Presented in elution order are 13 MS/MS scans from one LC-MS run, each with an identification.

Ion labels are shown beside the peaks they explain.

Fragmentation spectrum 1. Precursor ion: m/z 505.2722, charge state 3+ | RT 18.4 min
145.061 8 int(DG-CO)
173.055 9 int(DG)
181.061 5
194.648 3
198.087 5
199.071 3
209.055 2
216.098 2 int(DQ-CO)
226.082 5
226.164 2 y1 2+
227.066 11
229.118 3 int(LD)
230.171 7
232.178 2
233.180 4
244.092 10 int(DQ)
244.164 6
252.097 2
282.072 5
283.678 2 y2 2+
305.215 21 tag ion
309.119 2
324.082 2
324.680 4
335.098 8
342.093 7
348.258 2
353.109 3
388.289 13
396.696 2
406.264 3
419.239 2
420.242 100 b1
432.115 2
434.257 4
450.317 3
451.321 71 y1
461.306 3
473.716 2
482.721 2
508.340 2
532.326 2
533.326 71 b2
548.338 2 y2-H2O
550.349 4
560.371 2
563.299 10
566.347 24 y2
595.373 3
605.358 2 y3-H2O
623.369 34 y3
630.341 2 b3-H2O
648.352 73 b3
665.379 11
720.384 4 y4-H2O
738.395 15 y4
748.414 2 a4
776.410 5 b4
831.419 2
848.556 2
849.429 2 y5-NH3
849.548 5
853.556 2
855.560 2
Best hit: [+304.2071]-DLDQDGDK[+304.2071], 0.99
Modified residues: a TMTpro tag on the N-terminus and a TMTpro tag on K8
Elemental formula: C51[13C]14H106N12[15N]4O24
Source protein: 45 kDa calcium-binding protein (SDF4, Q9BRK5)

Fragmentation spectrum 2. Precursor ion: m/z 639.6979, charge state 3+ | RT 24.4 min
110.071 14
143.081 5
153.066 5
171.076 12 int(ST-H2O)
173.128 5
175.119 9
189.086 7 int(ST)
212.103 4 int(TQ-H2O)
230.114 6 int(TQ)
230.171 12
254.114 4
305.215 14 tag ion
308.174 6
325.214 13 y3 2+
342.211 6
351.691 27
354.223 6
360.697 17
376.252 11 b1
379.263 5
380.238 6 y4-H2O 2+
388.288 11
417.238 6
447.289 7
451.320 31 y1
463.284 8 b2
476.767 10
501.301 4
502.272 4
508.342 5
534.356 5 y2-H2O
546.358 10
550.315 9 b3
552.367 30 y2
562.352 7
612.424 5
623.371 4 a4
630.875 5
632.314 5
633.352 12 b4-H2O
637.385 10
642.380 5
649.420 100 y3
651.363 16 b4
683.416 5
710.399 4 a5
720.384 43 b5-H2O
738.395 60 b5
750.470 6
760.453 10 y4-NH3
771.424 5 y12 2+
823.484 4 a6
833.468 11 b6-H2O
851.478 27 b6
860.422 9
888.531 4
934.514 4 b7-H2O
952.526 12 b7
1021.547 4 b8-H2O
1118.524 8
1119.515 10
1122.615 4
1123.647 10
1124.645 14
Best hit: [+304.2071]-ASSTSLTSTQPTK[+304.2071], 0.99
Modified residues: a TMTpro tag on the N-terminus and a TMTpro tag on K13
Elemental formula: C69[13C]14H143N17[15N]4O29
Source protein: Nuclear pore complex protein Nup214 (NUP214, P35658)

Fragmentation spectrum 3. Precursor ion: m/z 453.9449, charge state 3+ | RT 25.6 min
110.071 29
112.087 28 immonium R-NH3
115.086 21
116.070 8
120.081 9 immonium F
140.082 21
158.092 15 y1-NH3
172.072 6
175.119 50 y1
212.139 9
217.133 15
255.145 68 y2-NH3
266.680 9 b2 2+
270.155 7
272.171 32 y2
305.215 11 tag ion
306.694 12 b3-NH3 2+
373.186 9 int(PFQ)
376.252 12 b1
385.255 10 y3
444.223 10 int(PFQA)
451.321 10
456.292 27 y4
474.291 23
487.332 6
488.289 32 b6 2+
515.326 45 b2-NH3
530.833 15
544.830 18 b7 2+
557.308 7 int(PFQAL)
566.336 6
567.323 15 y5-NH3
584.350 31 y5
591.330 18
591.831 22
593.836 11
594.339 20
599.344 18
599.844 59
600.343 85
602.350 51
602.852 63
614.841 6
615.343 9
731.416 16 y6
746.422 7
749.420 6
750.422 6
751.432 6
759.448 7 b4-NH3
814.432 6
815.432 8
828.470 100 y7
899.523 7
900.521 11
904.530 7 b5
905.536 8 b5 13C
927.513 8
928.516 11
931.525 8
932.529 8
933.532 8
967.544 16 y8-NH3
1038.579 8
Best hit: [+304.2071]-ARPFQALPR, 0.99
Modified residues: a TMTpro tag on the N-terminus
Elemental formula: C56[13C]7H103N17[15N]2O14
Source protein: Microprocessor complex subunit DGCR8 (DGCR8, Q8WYQ5)

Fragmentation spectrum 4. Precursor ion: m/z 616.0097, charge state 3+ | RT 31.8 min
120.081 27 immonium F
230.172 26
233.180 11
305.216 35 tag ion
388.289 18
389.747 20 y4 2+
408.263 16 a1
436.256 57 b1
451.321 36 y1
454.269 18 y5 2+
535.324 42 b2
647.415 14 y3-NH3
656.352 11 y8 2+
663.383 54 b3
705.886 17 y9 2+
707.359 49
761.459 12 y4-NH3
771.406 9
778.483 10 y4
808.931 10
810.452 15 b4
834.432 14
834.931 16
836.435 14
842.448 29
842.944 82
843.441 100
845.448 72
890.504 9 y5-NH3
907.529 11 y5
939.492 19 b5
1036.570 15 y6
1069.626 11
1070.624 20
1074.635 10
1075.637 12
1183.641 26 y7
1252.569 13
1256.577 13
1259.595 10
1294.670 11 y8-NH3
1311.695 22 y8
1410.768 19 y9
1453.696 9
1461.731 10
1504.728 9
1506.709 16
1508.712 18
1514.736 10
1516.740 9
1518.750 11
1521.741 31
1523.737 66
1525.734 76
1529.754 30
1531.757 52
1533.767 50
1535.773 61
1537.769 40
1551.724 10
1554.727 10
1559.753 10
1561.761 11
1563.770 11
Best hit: [+304.2071]-MVQFEENGRK[+304.2071], 0.99
Modified residues: a TMTpro tag on the N-terminus and a TMTpro tag on K10
Elemental formula: C68[13C]14H134N18[15N]4O23S
Source protein: T-complex protein 1 subunit gamma (CCT3, P49368)

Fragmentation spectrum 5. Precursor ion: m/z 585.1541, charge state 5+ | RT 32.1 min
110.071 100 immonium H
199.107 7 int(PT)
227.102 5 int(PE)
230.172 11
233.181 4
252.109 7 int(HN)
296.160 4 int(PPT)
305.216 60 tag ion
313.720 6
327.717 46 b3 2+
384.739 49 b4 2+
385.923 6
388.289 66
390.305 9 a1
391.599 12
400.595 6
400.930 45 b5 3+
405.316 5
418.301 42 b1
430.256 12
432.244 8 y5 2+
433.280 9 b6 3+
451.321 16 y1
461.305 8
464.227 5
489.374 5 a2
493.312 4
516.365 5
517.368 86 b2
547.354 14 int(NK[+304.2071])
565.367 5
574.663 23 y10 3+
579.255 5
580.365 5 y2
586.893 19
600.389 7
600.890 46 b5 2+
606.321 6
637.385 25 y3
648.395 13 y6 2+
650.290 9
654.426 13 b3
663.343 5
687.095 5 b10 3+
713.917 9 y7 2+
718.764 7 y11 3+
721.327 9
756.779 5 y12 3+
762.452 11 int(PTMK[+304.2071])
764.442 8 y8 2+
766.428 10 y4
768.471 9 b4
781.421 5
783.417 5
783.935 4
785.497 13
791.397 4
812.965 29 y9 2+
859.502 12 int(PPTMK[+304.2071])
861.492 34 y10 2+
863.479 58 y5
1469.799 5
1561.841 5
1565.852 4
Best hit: [+304.2071]-LVHNK[+304.2071]PPTMK[+304.2071]PEGEK[+304.2071], 0.99
Modified residues: a TMTpro tag on the N-terminus, a TMTpro tag on K5, a TMTpro tag on K10 and a TMTpro tag on K15
Elemental formula: C107[13C]28H225N25[15N]8O34S
Source protein: Cysteine-rich protein 2-binding protein (KAT14, Q9H8E8)

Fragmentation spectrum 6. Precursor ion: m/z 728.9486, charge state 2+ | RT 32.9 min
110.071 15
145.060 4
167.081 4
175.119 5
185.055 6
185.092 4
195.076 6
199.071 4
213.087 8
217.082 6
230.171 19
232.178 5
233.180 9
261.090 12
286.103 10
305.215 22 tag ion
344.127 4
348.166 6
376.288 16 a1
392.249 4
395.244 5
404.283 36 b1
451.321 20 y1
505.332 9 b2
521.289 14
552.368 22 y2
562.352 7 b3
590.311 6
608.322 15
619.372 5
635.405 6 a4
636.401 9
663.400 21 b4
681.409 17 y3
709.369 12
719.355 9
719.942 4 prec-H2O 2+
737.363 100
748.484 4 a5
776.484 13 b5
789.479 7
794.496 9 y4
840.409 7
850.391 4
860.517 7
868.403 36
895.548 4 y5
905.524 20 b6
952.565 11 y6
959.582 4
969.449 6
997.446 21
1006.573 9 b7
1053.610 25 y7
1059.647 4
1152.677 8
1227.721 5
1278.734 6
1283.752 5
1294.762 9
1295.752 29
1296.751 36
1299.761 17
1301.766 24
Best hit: [+304.2071]-VTGTLETK[+304.2071], 0.99
Modified residues: a TMTpro tag on the N-terminus and a TMTpro tag on K8
Elemental formula: C52[13C]14H115N11[15N]4O20
Source protein: Non-selective voltage-gated ion channel VDAC2 (VDAC2, P45880)

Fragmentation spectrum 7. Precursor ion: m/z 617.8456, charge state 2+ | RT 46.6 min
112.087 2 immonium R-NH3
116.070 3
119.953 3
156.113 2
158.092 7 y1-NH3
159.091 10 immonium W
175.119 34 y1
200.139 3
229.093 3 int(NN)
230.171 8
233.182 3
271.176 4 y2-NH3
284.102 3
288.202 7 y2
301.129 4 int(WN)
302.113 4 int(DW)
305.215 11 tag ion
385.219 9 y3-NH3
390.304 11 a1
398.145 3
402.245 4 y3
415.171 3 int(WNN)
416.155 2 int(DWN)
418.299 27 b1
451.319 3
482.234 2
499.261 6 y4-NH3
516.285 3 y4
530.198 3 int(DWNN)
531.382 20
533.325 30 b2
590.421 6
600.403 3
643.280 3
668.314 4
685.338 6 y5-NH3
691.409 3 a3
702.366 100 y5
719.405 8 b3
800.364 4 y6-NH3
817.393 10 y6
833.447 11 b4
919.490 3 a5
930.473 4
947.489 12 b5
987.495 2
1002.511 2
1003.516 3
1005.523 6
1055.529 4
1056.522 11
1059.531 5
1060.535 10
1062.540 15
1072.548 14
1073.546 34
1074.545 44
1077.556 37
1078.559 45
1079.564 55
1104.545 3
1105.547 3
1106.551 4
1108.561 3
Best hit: [+304.2071]-IDWNNIR, 0.99
Modified residues: a TMTpro tag on the N-terminus
Elemental formula: C49[13C]7H88N14[15N]2O15
Source protein: Citron Rho-interacting kinase (CIT, O14578)

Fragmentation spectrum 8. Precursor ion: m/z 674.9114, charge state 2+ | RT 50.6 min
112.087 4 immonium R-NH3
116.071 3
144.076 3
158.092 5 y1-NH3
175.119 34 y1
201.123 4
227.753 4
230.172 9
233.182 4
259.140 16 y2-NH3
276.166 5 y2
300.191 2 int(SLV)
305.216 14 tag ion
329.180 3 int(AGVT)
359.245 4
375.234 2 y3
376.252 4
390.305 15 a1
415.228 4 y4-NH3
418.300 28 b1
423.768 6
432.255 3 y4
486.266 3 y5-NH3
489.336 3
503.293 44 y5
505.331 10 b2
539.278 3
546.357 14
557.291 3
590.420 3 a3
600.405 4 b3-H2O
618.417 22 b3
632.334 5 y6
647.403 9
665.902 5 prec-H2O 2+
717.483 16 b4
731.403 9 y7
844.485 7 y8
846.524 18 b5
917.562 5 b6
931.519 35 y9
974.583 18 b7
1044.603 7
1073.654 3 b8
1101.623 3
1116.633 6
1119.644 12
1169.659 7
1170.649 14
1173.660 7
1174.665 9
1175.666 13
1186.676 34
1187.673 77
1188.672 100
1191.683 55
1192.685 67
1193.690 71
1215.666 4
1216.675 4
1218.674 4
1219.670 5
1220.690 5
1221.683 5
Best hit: [+304.2071]-ISLVEAGVTR, 0.99
Modified residues: a TMTpro tag on the N-terminus
Elemental formula: C53[13C]7H106N14[15N]2O18
Source protein: D-ribitol-5-phosphate cytidylyltransferase (CRPPA, A4D126)

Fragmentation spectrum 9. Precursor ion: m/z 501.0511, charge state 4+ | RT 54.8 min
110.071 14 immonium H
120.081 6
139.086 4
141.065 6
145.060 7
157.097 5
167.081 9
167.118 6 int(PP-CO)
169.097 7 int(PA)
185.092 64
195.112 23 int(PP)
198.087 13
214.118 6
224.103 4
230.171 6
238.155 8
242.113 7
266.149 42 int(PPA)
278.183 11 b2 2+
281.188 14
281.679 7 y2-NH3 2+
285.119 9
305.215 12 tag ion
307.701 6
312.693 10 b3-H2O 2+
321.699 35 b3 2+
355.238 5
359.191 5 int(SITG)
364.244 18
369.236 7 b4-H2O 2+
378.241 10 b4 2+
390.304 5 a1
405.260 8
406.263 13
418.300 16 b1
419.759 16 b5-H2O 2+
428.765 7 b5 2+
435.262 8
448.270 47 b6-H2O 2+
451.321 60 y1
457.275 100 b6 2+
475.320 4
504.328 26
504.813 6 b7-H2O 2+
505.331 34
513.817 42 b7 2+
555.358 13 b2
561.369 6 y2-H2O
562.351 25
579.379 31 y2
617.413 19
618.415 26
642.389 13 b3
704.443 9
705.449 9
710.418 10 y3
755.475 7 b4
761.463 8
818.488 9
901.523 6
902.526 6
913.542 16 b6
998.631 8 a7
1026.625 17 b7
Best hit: [+304.2071]-IHSITGLPPAMQK[+304.2071], 0.99
Modified residues: a TMTpro tag on the N-terminus and a TMTpro tag on K13
Elemental formula: C78[13C]14H155N19[15N]4O23S
Source protein: Ubiquitin domain-containing protein UBFD1 (UBFD1, O14562)

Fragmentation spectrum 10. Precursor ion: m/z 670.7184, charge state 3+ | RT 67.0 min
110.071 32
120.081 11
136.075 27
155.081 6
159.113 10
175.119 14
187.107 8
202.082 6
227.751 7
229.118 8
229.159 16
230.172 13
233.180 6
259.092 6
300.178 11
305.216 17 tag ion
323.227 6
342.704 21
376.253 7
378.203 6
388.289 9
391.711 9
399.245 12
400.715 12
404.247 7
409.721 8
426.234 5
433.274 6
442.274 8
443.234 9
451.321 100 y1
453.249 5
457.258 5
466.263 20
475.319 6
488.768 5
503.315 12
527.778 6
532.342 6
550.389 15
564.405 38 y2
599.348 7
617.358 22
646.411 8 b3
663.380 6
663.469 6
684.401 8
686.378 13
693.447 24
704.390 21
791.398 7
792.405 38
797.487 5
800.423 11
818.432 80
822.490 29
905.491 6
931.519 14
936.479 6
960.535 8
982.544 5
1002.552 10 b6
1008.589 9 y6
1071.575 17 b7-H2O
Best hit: [+304.2071]-LLDQMPSLEDLK[+304.2071], 0.90
Modified residues: a TMTpro tag on the N-terminus and a TMTpro tag on K12
Elemental formula: C77[13C]14H154N16[15N]4O27S
Source protein: E3 ISG15--protein ligase HERC5 (HERC5, Q9UII4)

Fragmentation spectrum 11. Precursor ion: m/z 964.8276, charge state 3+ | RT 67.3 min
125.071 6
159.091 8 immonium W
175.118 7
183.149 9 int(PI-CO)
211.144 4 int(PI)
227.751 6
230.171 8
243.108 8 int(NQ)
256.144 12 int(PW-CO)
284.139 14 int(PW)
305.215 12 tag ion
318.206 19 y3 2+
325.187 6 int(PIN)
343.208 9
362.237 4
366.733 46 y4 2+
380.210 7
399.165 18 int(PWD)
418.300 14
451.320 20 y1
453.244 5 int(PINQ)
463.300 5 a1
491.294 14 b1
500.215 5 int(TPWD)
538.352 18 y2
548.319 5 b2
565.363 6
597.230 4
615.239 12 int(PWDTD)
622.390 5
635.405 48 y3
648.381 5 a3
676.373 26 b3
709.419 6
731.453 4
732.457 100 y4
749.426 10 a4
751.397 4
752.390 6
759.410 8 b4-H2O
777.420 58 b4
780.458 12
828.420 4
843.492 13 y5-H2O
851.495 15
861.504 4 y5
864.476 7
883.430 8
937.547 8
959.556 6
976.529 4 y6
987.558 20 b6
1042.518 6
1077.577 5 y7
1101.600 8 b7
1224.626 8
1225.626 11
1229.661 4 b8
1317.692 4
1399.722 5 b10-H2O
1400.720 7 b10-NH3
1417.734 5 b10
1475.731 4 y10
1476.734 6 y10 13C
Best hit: [+304.2071]-WGQTPINQSTPWDTDEPPSK[+304.2071], 0.99
Modified residues: a TMTpro tag on the N-terminus and a TMTpro tag on K20
Elemental formula: C117[13C]14H196N28[15N]4O41
Source protein: Kelch-like protein 29 (KLHL29, Q96CT2)

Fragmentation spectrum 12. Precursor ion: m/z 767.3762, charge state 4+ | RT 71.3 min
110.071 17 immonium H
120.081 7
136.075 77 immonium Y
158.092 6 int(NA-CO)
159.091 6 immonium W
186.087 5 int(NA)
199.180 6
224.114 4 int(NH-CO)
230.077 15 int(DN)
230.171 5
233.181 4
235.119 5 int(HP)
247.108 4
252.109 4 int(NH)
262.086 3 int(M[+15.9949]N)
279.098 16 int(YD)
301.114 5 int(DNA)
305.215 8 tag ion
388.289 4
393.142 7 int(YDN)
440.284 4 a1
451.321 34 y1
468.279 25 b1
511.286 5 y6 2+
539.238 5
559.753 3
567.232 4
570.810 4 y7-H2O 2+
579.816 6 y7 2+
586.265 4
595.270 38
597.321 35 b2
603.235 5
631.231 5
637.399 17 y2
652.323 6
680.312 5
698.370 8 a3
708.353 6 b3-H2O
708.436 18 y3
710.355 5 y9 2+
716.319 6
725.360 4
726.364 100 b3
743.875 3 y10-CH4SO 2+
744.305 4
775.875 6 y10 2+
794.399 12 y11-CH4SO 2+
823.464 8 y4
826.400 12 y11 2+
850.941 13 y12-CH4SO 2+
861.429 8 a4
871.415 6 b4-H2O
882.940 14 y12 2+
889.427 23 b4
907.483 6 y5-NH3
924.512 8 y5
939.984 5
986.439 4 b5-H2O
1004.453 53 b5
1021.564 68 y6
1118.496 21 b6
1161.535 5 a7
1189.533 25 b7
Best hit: [+304.2071]-YEEYDNAIITMM[+15.9949]NHPTDAWK[+304.2071], 0.90; else [+304.2071]-YEEYDNAIITM[+15.9949]MNHPTDAWK[+304.2071], 0.10
Modified residues: a TMTpro tag on the N-terminus, oxidation on M12 and a TMTpro tag on K20
Elemental formula: C124[13C]14H206N28[15N]4O42S2
Source protein: Clathrin heavy chain 1 (CLTC, Q00610)

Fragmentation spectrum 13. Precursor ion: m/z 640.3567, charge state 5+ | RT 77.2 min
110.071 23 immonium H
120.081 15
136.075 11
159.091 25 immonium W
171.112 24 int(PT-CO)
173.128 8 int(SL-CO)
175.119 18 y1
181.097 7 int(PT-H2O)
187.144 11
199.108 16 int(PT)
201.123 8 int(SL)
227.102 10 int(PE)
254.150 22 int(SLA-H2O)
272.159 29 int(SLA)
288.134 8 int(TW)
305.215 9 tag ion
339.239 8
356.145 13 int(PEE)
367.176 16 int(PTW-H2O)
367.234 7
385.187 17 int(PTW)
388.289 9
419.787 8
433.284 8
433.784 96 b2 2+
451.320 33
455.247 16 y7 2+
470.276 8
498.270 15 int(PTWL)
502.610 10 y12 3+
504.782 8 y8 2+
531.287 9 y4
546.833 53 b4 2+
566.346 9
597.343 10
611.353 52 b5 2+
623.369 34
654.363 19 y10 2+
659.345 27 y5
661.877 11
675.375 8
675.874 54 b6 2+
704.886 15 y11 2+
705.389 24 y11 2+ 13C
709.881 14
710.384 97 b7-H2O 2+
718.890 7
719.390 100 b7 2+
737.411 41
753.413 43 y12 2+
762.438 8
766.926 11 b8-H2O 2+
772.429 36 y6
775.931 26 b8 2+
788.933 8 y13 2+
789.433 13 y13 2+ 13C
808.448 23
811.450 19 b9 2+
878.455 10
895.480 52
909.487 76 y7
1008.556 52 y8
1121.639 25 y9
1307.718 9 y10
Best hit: [+304.2071]-EK[+304.2071]PEEESLAAPTWLVHLQQVER, 0.99
Modified residues: a TMTpro tag on the N-terminus and a TMTpro tag on K2
Elemental formula: C131[13C]14H231N33[15N]4O43
Source protein: Protein transport protein Sec16A (SEC16A, O15027)

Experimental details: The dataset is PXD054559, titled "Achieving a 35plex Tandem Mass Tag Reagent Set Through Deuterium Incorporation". Sampled organism(s): Homo sapiens. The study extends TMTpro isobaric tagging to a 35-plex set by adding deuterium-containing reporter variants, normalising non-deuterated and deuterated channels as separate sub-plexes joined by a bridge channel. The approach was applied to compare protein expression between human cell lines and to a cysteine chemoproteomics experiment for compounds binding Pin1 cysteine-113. Conditions of this sample: material: cells. Protein cleavage by trypsin. The data were collected using HCD fragmentation.